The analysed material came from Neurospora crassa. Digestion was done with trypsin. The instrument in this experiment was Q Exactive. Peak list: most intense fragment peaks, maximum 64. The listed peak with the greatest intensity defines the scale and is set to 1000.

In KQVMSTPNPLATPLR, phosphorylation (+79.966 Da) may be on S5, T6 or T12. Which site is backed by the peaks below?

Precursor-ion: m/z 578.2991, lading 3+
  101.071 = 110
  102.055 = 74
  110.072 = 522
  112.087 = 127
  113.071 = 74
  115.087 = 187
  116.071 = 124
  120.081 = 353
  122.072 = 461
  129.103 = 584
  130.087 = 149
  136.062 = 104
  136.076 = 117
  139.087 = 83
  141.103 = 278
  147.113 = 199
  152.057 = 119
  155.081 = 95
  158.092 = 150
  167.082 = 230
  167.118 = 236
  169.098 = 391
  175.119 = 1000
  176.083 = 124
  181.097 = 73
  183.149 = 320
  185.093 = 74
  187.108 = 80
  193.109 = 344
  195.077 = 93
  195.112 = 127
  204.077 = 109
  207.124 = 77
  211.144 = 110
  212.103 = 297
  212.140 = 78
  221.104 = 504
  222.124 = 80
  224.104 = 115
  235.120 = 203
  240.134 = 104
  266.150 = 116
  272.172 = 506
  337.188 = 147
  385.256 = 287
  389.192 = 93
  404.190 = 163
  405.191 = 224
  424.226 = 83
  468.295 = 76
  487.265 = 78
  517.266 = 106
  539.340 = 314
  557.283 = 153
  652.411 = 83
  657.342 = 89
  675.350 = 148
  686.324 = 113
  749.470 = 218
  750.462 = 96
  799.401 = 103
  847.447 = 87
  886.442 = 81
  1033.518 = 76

The modified site is T12, giving KQVMSTPNPLAT[Phospho]PLR. y7++ at 424.226, b6 at 675.350 and y7 at 847.447: consistent with T12, not with T6. With the modification on T12 there is a fit to y7++ at 424.226, b6 at 675.350 and y7 at 847.447; with it on S5 there is not.

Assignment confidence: very high, 99%
Peak labels: 175.119 (y1) | 385.256 (y3) | 847.447 (y7) | 424.226 (y7++) | 487.265 (b4) | 675.350 (b6) | 886.442 (b8) | 158.092 (y1-NH3) | 468.295 (y4-H3PO4) | 652.411 (y6-H3PO4) | 749.470 (y7-H3PO4) | 240.134 (b2-NH3) | 120.081 (b2-H2O++) | 657.342 (b6-H2O) | 101.071 (Q immonium) | 112.087 (R-NH3 immonium)